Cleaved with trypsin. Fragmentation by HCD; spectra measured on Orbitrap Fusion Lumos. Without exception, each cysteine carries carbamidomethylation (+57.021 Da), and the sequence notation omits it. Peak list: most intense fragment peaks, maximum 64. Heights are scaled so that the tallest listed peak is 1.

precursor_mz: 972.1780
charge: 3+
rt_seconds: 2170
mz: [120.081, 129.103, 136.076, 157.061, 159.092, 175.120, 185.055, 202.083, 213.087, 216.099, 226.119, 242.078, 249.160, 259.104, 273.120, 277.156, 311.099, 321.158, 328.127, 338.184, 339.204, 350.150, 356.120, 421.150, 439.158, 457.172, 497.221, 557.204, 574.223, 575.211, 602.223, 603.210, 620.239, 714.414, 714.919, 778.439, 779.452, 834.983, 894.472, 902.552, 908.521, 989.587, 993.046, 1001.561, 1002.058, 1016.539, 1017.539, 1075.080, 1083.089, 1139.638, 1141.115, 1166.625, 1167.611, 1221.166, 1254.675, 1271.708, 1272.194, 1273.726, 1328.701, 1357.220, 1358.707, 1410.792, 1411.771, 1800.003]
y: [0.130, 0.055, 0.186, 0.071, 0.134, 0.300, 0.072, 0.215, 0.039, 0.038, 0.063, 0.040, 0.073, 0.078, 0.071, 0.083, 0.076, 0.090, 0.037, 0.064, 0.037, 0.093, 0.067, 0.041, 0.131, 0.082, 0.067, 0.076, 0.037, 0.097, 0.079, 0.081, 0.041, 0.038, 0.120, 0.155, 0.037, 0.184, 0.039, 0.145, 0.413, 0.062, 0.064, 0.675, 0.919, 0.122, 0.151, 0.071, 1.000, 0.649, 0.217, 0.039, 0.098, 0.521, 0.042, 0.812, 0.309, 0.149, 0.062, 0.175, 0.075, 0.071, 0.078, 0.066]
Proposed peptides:
#1 SNGNTYLYWFLQRPGQSPQLLIYR (prob. 0.99)
Modifications: none | Error: +6.7 ppm | Intensity explained: 77% | Backbone bonds with an ion: 15 of 23 | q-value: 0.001 | Termini: one end was not made by the enzyme | Residues the ladder does not order: S1-N2, N4-T5, P14-Q16, P18-I22
Ions assigned:
| m/z | ion |
|---|---|
| 175.120 | y1 |
| 338.184 | y2 |
| 902.552 | y7 |
| 989.587 | y8 |
| 1271.708 | y11 |
| 714.414 | y12^2 |
| 778.439 | y13^2 |
| 834.983 | y14^2 |
| 908.521 | y15^2 |
| 1001.561 | y16^2 |
| 1083.089 | y17^2 |
| 1139.638 | y18^2 |
| 1221.166 | y19^2 |
| 1328.701 | y21^2 |
| 1357.220 | y22^2 |
| 202.083 | b2 |
| 259.104 | b3 |
| 321.158 | y2-NH3 |
| 1254.675 | y11-NH3 |
| 1410.792 | y12-NH3 |
| 993.046 | y16-NH3^2 |
| 185.055 | b2-NH3 |
| 242.078 | b3-NH3 |
| 356.120 | b4-NH3 |
| 457.172 | b5-NH3 |
| 620.239 | b6-NH3 |
| 216.099 | internal-NT |
| 226.119 | internal-PQ |
| 249.160 | internal-YL-CO |
| 273.120 | internal-GNT |
| 277.156 | internal-YL |
| 339.204 | internal-PQL |
| 350.150 | internal-YW |
| 497.221 | internal-YWF |
| 120.081 | Imm-F |
| 136.076 | Imm-Y |
| 159.092 | Imm-W |
| 1002.058 | y16^2 iso1 |